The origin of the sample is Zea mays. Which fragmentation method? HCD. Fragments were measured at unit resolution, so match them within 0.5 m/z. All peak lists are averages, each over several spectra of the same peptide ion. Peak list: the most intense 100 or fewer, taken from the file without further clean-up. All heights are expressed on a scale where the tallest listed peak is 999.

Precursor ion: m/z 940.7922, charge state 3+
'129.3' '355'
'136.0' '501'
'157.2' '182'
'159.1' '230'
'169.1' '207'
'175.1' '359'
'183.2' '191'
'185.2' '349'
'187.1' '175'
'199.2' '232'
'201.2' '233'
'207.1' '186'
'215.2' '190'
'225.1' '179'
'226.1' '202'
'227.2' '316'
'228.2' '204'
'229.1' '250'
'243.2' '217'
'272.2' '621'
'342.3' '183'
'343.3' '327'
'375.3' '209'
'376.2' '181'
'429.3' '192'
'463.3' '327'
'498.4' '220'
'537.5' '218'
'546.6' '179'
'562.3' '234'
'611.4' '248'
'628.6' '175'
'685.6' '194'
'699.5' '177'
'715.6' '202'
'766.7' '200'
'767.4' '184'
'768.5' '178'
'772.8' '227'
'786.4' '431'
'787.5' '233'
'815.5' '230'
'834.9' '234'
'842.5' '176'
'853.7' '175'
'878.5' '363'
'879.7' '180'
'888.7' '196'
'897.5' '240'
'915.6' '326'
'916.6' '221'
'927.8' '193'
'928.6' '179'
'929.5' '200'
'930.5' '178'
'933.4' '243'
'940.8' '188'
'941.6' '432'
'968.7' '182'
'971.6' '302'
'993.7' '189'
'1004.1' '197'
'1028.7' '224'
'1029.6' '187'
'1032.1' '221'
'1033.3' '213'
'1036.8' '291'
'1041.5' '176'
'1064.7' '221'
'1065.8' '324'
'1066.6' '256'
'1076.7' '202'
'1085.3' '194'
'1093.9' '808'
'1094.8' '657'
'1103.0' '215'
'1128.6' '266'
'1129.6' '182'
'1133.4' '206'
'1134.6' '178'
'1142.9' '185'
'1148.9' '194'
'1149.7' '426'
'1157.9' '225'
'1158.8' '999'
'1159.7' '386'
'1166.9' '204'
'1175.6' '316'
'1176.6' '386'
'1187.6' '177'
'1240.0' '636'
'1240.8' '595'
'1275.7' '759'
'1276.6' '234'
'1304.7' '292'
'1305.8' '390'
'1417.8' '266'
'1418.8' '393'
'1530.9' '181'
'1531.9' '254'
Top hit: SAIAYEGGMSVSHLIEFLESHVSNSR
Estimated confidence: 0.99
Calculated mass: 2819.3548 Da | Intensity explained: 26%
Assigned peaks:
  136.0 imm Y
  159.1 b2
  175.1 y1
  272.2 b3
  343.3 b4
  376.2 y3
  463.3 y4
  562.3 y5
  699.5 y6
  786.4 y7
  787.5 y7 13C
  915.6 y8
  916.6 y8 13C
  927.8 y16^2+
  1036.8 y18^2+
  1093.9 y20^2+
  1175.6 y10
  1240.0 y22^2+
  1304.7 y11
  1417.8 y12
  1530.9 y13